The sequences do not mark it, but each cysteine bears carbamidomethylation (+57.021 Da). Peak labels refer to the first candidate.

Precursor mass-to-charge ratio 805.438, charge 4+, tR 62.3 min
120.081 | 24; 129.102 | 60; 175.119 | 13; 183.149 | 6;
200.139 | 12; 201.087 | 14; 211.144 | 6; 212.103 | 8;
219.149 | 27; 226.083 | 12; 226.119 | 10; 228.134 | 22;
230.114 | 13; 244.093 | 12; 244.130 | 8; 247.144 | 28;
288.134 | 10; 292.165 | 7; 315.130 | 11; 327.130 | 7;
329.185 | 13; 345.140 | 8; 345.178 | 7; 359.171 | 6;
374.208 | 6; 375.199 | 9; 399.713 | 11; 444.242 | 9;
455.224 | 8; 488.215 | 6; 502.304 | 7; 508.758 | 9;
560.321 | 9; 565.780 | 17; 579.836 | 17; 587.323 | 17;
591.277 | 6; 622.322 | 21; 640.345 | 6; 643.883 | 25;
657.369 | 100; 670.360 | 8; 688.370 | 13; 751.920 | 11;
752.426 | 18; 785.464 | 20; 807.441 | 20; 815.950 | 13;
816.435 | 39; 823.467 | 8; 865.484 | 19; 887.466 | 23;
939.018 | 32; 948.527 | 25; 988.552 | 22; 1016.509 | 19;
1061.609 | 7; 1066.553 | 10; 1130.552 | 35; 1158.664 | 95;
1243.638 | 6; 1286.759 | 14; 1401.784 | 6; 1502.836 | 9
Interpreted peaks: 175.119 = y1 +R | 560.321 = y5 | 657.369 = y6 +P | 329.185 = y6++ | 785.464 = y7 +K | 948.527 = y8 +Y | 1061.609 = y9 +I | 1158.664 = y10 +P | 579.836 = y10++ | 1286.759 = y11 +K | 643.883 = y11++ | 1401.784 = y12 +D | 1502.836 = y13 +T | 751.920 = y13++ | 815.950 = y14++ +Q | 865.484 = y15++ +V | 939.018 = y16++ +F | 988.552 = y17++ +V | 587.323 = b5 | 688.370 = b6 +T | 816.435 = b7 +Q | 887.466 = b8 +A | 1016.509 = b9 +E | 508.758 = b9++ | 1130.552 = b10 +N | 565.780 = b10++ | 1243.638 = b11 +I | 622.322 = b11++ | 640.345 = y6-NH3 | 807.441 = y14-NH3++ | 670.360 = b6-H2O | 752.426 = b7-CH4SO | 399.713 = b7-H2O++ | 823.467 = b8-CH4SO | 1066.553 = b10-CH4SO | 183.149 = int PI-CO | 200.139 = int NI-CO | 201.087 = int AE | 211.144 = int PI | 212.103 = int TQ-H2O | 219.149 = int VF-CO | 226.083 = int EN-H2O | 228.134 = int NI | 230.114 = int TQ | 244.093 = int EN | 244.130 = int DK | 247.144 = int VF | 292.165 = int YK | 315.130 = int AEN | 327.130 = int QTD-H2O | 345.140 = int QTD | 345.178 = int TDK | 374.208 = int PIY | 502.304 = int KPIY | 120.081 = imm F
Peptide candidates:
1. KPM(+15.99)TITQAENIVFVQTDKPIYKPGQTVR (prob. 0.99)
Monoisotopic mass: 3217.7169 Da; Share of listed intensity explained: 89%; Order not shown by the fragments: K1-I5, G24-V27

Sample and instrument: Proteolysis was carried out with trypsin. Precursors were fragmented using HCD; instrument: Q Exactive.